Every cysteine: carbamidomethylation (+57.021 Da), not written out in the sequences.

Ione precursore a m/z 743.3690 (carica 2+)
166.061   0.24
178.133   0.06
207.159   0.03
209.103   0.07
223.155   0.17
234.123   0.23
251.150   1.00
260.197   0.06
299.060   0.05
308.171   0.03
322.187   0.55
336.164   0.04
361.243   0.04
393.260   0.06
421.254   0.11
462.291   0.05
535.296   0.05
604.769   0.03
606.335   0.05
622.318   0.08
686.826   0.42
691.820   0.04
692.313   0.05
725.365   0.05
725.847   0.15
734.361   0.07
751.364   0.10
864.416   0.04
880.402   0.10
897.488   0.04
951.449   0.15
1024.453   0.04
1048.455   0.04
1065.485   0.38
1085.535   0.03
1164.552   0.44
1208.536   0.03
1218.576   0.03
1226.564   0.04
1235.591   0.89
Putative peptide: LHAVNAEECTTLK - 99%
Modified residues: only the fixed ones | Chemical formula: C62H104N18O22S | Calculated monoisotopic mass: 1484.7293 Da | Error: -4.0 ppm | Share of listed intensity explained: 83% | Bonds covered: 11 of 12 | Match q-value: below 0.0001 | Order not shown by the fragments: L12-K13
Annotated peaks: [(209.10, "internal HA"), (223.16, "a2"), (251.15, "b2"), (260.20, "y2"), (308.17, "internal HAV"), (322.19, "b3"), (361.24, "y3"), (393.26, "a4"), (421.25, "b4"), (462.29, "y4"), (535.30, "b5"), (604.77, "b11-18^2+"), (606.34, "b6"), (622.32, "y5"), (686.83, "y12^2+"), (734.36, "precursor-18^2+"), (751.36, "y6"), (864.42, "b8"), (880.40, "y7"), (951.45, "y8"), (1024.45, "b9"), (1048.46, "y9-17"), (1065.49, "y9"), (1164.55, "y10"), (1208.54, "b11-18"), (1218.58, "y11-17"), (1235.59, "y11")]

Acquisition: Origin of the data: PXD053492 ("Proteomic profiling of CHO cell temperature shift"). The sample derives from Cricetulus griseus. Sample details: strain: CHO-K1 (monoclonal antibody producing); material: cells; medium: SFM-II; treatment: temperature shift to 31 °C. Cleavage enzyme: trypsin. Recorded with HCD fragmentation (instrument: Orbitrap Eclipse).